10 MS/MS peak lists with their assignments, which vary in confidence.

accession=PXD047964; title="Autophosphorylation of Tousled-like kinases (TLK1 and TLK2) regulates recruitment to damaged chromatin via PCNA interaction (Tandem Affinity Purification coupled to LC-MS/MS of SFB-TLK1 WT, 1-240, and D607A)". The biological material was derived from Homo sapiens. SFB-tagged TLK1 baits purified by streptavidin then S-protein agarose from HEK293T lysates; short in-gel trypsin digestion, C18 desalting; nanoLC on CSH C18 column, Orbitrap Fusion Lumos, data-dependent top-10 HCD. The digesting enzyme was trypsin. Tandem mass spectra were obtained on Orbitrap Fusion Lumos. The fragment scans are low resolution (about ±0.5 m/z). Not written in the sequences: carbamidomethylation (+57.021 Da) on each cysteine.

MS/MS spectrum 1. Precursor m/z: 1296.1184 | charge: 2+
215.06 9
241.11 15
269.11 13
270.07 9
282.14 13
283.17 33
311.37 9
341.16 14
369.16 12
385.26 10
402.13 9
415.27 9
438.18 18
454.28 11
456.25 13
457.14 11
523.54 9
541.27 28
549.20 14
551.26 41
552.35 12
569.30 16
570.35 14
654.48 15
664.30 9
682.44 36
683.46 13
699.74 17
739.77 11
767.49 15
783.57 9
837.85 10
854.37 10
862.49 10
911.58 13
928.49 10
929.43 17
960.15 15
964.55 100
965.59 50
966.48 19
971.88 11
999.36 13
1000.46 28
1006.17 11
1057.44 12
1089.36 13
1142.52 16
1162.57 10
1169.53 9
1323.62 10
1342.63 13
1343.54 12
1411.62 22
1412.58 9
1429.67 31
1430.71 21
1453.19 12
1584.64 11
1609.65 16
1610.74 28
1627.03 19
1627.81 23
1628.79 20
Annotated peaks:
y2 +TY	283.17
y9	964.55
y11 +PT	1162.57
b9	929.43
b10 +A	1000.46
b11 +G	1057.44
b14 +LTA	1342.63
b15 +S	1429.67
b17 +PT	1627.81
b5-H2O	415.27
b15-H2O	1411.62
b17-NH3	1610.74
a12	1142.52
y9 M+1	965.59
b14 M+1	1343.54
b15-H2O M+1	1412.58
b15 M+1	1430.71
b17 M+1	1628.79
Candidate: SNSSGN[Deamidated]LHMAGLTASPTPPSSSIITY
Estimated probability: 55%
Other possibilities: SN[Deamidated]SSGNLHMAGLTASPTPPSSSIITY [20%]; none of these [25%]
Observed mass: 2590.222 Da

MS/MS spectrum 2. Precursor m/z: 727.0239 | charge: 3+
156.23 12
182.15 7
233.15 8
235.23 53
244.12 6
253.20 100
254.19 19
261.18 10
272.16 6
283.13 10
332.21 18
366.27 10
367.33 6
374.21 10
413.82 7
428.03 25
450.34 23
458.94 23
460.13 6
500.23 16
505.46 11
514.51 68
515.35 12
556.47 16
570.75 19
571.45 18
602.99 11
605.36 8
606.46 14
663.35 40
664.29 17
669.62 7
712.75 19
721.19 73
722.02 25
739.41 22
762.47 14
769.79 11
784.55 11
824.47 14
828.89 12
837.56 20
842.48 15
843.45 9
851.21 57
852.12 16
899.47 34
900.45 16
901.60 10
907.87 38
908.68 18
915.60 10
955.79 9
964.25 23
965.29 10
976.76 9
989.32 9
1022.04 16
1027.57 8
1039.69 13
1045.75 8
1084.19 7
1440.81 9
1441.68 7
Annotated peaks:
y1 +H	156.23
y2 +P	253.20
y3 +L	366.27
y6 +PYL	739.41
y7++ +D	428.03
y9 +AN	1039.69
b5++	332.21
b6 +V	762.47
b7 +H	899.47
b7++	450.34
b8 +Q	1027.57
b8++	514.51
b9++ +L	570.75
b10++ +A	606.46
b12 +ND	1440.81
b13++ +P	769.79
b14++ +Y	851.21
b15++ +L	907.87
b15+++	605.36
b16++ +L	964.25
y2-H2O	235.23
b5 or b11++	663.35
b7 M+1	900.45
b12 M+1	1441.68
Candidate: EDRFDVHQLANDPYLLPH
Estimated probability: 99%
Modified residues: none
Theoretical neutral mass: 2178.0494 Da
Cleavages seen: 13 of 17
Organism: Homo sapiens
Observed mass: 2178.050 Da
Residues whose order the peaks leave open: E1-D5

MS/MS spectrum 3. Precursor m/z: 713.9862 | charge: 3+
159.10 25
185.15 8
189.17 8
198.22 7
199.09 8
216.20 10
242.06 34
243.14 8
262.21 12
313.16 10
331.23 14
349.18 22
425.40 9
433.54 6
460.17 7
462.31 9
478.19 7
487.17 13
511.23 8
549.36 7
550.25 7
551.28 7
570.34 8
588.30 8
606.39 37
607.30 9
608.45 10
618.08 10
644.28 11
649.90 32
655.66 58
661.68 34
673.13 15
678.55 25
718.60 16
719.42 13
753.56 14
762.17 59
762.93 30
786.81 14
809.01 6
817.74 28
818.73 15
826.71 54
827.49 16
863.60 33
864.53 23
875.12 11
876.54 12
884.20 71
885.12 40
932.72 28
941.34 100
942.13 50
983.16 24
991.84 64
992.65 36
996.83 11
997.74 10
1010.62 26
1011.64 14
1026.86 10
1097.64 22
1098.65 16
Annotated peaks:
y2 +DK	262.21
y3 +S	349.18
y4 +L	462.31
y6 +GS	606.39
y9 +GSL	863.60
y10 +F	1010.62
y11 +S	1097.64
y12++ +H	618.08
y15++ +SSN[Deamidated]	762.17
y16++ +E	826.71
y17++ +N	884.20
y18++ +N	941.34
y19++ +T	991.84
y19+++	661.68
b2 +AS	159.10
y3-H2O	331.23
y15-H2O++	753.56
y17-H2O++	875.12
y6 M+1	607.30
y9 M+1	864.53
y10 M+1	1011.64
y11 M+1	1098.65
Candidate: ASTNNESSN[Deamidated]HSFGSLGSLSDK
Estimated probability: 45%
Other possibilities: ASTNN[Deamidated]ESSNHSFGSLGSLSDK [35%]; ASTN[Deamidated]NESSNHSFGSLGSLSDK [10%]
Organism: Homo sapiens
Observed mass: 2138.937 Da

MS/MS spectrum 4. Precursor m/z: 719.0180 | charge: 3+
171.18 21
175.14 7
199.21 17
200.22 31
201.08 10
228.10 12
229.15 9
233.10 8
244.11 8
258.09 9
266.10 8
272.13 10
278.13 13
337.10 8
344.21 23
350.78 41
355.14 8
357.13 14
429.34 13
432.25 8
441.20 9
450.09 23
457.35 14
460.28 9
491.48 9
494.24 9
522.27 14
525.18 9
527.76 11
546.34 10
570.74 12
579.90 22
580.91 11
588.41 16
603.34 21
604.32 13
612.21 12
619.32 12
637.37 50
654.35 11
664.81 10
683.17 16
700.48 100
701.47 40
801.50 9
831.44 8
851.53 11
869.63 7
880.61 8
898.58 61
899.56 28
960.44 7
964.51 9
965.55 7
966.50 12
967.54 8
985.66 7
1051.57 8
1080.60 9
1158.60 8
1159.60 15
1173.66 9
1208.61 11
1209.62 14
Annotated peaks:
y1 +R	175.14
y6	546.34
y7 +G	603.34
y8 +P	700.48
y8++	350.78
y9 +T	801.50
y10 +P	898.58
y11 +S	985.66
y13 +ST	1173.66
b6	654.35
b8 +SQ	869.63
y10-H2O	880.61
b3-H2O	266.10
b8-H2O	851.53
b9-H2O	964.51
b10-H2O	1051.57
y10++ or b5-H2O	450.09
y8 M+1	701.47
y10 M+1	899.56
Candidate: EGPPSWSQLSTSPTPGSAAAAR
Estimated probability: 90%
Modified residues: none
Theoretical neutral mass: 2154.0342 Da
Cleavages seen: 10 of 21
Organism: Homo sapiens
Observed mass: 2154.032 Da
Residues whose order the peaks leave open: E1-W6, S7-Q8, S10-T11, S17-A21

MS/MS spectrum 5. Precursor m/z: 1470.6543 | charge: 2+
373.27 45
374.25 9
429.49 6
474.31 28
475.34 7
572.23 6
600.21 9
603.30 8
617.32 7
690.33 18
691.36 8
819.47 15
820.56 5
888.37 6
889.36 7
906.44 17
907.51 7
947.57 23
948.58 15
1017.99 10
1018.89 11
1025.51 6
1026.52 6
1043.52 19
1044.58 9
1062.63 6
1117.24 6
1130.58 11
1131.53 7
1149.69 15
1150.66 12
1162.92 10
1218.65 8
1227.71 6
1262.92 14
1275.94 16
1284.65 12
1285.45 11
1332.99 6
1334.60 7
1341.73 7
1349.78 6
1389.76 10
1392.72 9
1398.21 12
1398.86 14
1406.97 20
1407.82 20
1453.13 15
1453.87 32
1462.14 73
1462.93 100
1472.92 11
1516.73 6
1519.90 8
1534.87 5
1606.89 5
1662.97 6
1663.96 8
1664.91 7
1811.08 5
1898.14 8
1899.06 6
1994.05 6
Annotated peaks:
y3 +PEK	373.27
y4 +T	474.31
y5 +E	603.30
y6 +S	690.33
y7 +E	819.47
y8 +K	947.57
y9 +D	1062.63
y10 +S	1149.69
y12 +SL	1349.78
y14 +LG	1519.90
y15 +S	1606.89
y16 +G	1663.96
y17 +F	1811.08
y18 +S	1898.14
y19++ +H	1017.99
y22++ +SSN[Deamidated]	1162.92
b4	374.25
b6 +NE	617.32
b9 +SSN[Deamidated]	906.44
b10 +H	1043.52
b11 +S	1130.58
b13 +FG	1334.60
b15 +SL	1534.87
b20	1994.05
y13-NH3	1389.76
b6-NH3	600.21
b9-H2O	888.37
b9-NH3	889.36
b10-H2O	1025.51
b10-NH3	1026.52
b15-H2O	1516.73
p-H2O++	1462.14
y4 M+1	475.34
y6 M+1	691.36
y7 M+1	820.56
b9 M+1	907.51
y8 M+1	948.58
y10 M+1	1150.66
y16 M+1	1664.91
y18 M+1	1899.06
Candidate: ASTNNESSN[Deamidated]HSFGSLGSLSDKESETPEK
Estimated probability: 85%
Other possibilities: ASTNN[Deamidated]ESSNHSFGSLGSLSDKESETPEK [5%]
Modified residues: deamidation on N9
Theoretical neutral mass: 2939.2904 Da
Cleavages seen: 18 of 27
Organism: Homo sapiens
Observed mass: 2939.294 Da
Residues whose order the peaks leave open: A1-N4, N5-E6, S7-N9, S17-L18, P26-K28

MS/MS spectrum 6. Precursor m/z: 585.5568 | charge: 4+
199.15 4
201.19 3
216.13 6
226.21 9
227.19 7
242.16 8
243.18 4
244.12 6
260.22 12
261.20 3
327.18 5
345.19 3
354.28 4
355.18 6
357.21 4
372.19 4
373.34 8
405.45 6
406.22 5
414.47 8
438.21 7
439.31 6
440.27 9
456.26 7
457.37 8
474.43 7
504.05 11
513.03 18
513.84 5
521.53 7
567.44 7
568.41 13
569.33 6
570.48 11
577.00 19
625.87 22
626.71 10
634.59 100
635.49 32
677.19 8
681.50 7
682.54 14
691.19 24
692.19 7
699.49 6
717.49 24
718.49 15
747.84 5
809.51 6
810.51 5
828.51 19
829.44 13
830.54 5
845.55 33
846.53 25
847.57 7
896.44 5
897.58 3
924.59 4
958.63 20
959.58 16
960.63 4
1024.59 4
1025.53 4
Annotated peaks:
y2 +LK	260.22
y3 +I	373.34
y4 +T	474.43
y6 +EN	717.49
y7 +Q	845.55
y8 +L	958.63
b2 +KP	226.21
b5 +FGH	567.44
b11++	634.59
b12++ +I	691.19
b13++ +L	747.84
y4-NH3	457.37
y5-H2O	570.48
y6-H2O	699.49
y7-NH3	828.51
b10-H2O++	568.41
b11-H2O++	625.87
a3	345.19
b12-H2O++ or b6	682.54
Candidate: KPFGHN[Deamidated]QSQQDILQENTILK
Estimated probability: 30%
Other possibilities: KPFGHNQSQ[Deamidated]QDILQENTILK [25%]; KPFGHNQSQQ[Deamidated]DILQENTILK [15%]; KPFGHNQ[Deamidated]SQQDILQENTILK [15%]; none of these [15%]
Observed mass: 2338.198 Da

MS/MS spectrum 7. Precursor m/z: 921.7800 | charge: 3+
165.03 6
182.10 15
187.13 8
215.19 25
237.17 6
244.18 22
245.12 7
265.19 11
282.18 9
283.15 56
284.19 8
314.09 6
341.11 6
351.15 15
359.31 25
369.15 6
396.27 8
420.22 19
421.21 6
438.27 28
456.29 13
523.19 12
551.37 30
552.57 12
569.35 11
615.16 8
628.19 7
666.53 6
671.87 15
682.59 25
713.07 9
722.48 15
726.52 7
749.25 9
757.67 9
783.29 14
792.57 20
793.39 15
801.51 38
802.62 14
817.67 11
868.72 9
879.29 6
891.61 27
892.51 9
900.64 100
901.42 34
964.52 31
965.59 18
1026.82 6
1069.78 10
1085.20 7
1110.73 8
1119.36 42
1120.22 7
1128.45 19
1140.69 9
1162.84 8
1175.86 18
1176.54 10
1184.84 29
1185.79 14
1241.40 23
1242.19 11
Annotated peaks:
y1 +Y	182.10
y2 +T	283.15
y3 +I	396.27
y9	964.52
b2 +RS	244.18
b3 +N[Deamidated]	359.31
b10++	551.37
b12++ +AG	615.16
b13++ +L	671.87
b14++ +T	722.48
b16++ +AS	801.51
b18++ +PT	900.64
b23++	1128.45
b24++ +I	1184.84
b25++ +I	1241.40
y2-H2O	265.19
b3-H2O	341.11
b16-H2O++	792.57
b18-H2O++	891.61
y9 M+1	965.59
Candidate: RSN[Deamidated]SSGNLHM[Oxidation]AGLTASPTPPSSSIITY
Estimated probability: 70%
Other possibilities: RSNSSGN[Deamidated]LHM[Oxidation]AGLTASPTPPSSSIITY [25%]
Organism: Homo sapiens
Observed mass: 2762.318 Da

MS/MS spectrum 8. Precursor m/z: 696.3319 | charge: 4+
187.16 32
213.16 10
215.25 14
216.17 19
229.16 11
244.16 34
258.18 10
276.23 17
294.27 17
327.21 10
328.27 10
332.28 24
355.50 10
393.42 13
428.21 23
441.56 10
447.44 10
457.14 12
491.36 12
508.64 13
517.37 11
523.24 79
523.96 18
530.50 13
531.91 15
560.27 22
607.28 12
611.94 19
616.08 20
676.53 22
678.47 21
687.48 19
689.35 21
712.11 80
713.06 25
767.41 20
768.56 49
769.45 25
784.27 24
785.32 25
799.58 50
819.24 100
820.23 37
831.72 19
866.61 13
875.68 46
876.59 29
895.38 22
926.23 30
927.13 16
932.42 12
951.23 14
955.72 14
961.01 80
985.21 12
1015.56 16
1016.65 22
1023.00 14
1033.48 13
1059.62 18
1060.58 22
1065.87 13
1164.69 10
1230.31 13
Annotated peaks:
y2 +FK	294.27
y8++	530.50
y10++ +EY	676.53
y11++ +A	712.11
y12++ +L	768.56
y13++ +T	819.24
y14++ +L	875.68
y15++ +T	926.23
b2 +SK	216.17
b6	560.27
b7 +E	689.35
b9 +NE	932.42
b10 +T	1033.48
b10++	517.37
y2-H2O	276.23
b8-H2O	785.32
y9++ or y15-H2O+++	611.94
y8 or b19++	1059.62
Candidate: SKTN[Deamidated]GAENETLTLAEYHEQEEIFK
Estimated probability: 90%
Modified residues: deamidation on N4
Theoretical neutral mass: 2781.2981 Da
Cleavages seen: 11 of 23
Observed mass: 2781.298 Da
Residues whose order the peaks leave open: S1-K2, T3-A6, N8-E9, E15-Y16, H17-I22, F23-K24

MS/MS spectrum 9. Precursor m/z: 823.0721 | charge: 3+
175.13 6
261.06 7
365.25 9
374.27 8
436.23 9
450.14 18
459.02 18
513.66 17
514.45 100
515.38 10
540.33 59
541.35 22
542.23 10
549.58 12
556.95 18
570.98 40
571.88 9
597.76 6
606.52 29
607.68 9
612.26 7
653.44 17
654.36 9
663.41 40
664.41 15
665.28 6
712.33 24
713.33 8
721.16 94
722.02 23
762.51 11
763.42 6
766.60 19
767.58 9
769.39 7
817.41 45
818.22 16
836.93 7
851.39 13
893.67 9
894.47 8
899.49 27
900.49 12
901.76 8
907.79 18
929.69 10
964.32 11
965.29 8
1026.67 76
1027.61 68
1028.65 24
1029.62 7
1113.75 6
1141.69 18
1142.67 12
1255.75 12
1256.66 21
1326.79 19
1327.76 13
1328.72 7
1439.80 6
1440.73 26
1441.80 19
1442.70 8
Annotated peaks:
y1 +R	175.13
y4 +PHM	540.33
y5 +L	653.44
y6 +L	766.60
y7 +Y	929.69
y8 +P	1026.67
y9 +D	1141.69
y10 +N	1255.75
y11 +A	1326.79
y12 +L	1439.80
b6	762.51
b7 +H	899.49
b8++ +Q	514.45
b9++ +L	570.98
b10++ +A	606.52
b12 +ND	1440.73
b13++ +P	769.39
b15++ +YL	907.79
b16++ +L	964.32
y15-H2O++	893.67
b5 or b11++	663.41
y4 M+1	541.35
y5 M+1	654.36
b6 M+1	763.42
y6 M+1	767.58
b7 M+1	900.49
y9 M+1	1142.67
y11 M+1	1327.76
b12 M+1	1441.80
Candidate: EDRFDVHQLANDPYLLPHMR at M+1
Estimated probability: 90%
Other possibilities: EDRFDVHQLAN[Deamidated]DPYLLPHMR [10%]
Modified residues: none
Theoretical neutral mass: 2465.1910 Da
Cleavages seen: 12 of 19
Organism: Homo sapiens
Observed mass: 2466.194 Da (M+1 peak)
Residues whose order the peaks leave open: E1-V6, P17-M19

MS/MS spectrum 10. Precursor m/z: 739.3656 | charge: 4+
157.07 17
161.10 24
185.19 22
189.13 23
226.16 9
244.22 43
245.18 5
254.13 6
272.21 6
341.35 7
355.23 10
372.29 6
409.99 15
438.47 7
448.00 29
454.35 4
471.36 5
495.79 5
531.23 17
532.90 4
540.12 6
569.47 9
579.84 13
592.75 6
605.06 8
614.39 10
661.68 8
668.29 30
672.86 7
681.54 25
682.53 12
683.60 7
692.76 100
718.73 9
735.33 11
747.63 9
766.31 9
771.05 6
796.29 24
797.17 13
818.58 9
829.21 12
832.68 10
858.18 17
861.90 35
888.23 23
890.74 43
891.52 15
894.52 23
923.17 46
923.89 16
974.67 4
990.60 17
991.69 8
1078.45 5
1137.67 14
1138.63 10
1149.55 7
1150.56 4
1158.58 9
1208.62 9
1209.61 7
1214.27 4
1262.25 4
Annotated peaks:
y2 +PK	244.22
y3 +Q	372.29
y4 +V	471.36
y6 +PI	681.54
y6++	341.35
y7 +H	818.58
y7++	409.99
y9 +GD	990.60
y9++	495.79
y10 +F	1137.67
y10++	569.47
y11 +A	1208.62
y11++	605.06
y14++ +TAL	747.63
y15+++ +P	531.23
y17++ +PS	888.23
y20+++ +PNS[Phospho]	718.73
y23+++ +SVR	832.68
y25+++ +SS	890.74
y26+++ +P	923.17
b2 +ST	189.13
y2-H2O	226.16
y4-NH3	454.35
a2	161.10
b4-H2O or y3-NH3	355.23
y15++ or b24-H3PO4+++	796.29
b25+++ or y24+++	861.90
y9 M+1	991.69
y10 M+1	1138.63
y11 M+1	1209.61
Candidate: STPSSSVRPNS[Phospho]PSPTALAFGDHPIVQPK
Estimated probability: 50%
Other possibilities: STPS[Phospho]SSVRPNSPSPTALAFGDHPIVQPK [20%]; STPSS[Phospho]SVRPNSPSPTALAFGDHPIVQPK [10%]; STPSSS[Phospho]VRPNSPSPTALAFGDHPIVQPK [5%]
Organism: Homo sapiens
Observed mass: 2953.433 Da